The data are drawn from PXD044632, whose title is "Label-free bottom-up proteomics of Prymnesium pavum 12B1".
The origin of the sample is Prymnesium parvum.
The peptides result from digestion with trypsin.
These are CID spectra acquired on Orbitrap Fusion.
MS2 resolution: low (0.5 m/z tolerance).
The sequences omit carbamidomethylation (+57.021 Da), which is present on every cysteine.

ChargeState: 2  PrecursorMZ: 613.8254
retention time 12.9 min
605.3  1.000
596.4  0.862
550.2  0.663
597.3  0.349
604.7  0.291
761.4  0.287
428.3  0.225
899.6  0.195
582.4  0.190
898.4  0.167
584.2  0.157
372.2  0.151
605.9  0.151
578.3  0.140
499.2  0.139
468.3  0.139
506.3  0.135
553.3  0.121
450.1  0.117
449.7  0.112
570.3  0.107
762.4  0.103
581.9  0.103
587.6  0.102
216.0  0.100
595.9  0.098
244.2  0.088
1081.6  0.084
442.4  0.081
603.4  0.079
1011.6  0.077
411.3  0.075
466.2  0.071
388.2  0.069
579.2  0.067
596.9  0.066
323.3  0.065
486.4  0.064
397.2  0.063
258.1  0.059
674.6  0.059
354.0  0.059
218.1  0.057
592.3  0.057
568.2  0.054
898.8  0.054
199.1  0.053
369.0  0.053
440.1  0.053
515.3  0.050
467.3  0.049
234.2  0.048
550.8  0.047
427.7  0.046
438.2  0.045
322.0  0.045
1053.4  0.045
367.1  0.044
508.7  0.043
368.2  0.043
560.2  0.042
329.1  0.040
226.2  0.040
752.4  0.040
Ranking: {"SQLHSAQSVAAK": "almost certain"}
Chemical formula: C51H87N17O18; Mass error: -4.3 ppm; Intensity explained: 34%; Protein: Phospholipid-transporting ATPase (AB1Y20_015237, A0AB34JZY8); Neutral mass: 1225.636 Da; Order taken from the database: V9-A10, A11-K12
Labelled peaks: 605.3 -> precursor-H2O++, 761.4 -> y8, 898.4 -> y9, 372.2 -> y8-H2O++, 506.3 -> y10++, 553.3 -> b5, 449.7 -> y9++, 570.3 -> y11++, 762.4 -> y8 isotope, 216.0 -> b2, 603.4 -> y6, 1011.6 -> y10, 466.2 -> b4, 388.2 -> y4, 218.1 -> y2, 199.1 -> b2-NH3, 438.2 -> a4, 329.1 -> b3, 752.4 -> b7